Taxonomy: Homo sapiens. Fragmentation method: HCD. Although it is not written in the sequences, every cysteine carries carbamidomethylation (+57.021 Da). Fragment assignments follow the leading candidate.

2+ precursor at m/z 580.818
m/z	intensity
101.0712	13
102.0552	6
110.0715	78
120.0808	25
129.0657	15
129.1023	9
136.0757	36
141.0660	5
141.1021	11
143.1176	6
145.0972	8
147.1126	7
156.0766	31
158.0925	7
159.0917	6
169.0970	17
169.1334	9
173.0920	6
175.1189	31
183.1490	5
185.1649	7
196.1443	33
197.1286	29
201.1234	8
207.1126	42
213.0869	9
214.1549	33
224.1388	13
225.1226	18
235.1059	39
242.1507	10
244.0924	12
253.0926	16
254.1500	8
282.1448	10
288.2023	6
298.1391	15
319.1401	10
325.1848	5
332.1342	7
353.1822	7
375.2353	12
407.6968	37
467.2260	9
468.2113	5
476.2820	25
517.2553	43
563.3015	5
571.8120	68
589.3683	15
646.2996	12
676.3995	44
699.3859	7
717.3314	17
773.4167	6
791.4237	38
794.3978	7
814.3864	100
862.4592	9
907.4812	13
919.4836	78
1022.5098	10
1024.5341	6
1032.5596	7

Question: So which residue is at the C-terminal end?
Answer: R (arginine).

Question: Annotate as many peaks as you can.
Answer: y1 +R = 175.1189, y2 +L = 288.2023, y3 +S = 375.2353, y4 +T = 476.2820, y5 +L = 589.3683, y6 +S = 676.3995, y7 +D = 791.4237, y8 +A = 862.4592, y9 +G = 919.4836, y10 +L = 1032.5596, b2 +QL = 242.1507, y1-NH3 = 158.0925, y7-H2O = 773.4167, b2-H2O = 224.1388, b2-NH3 = 225.1226, b3-NH3 = 282.1448, b4-NH3 = 353.1822, b5-H2O = 467.2260, b5-NH3 = 468.2113, a1 = 101.0712, a2 = 214.1549, prec-H2O²⁺ = 571.8120, internal GAD = 244.0924

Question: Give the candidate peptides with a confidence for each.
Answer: QLGADSLTSLR
Confidence: 0.99
Other candidates: none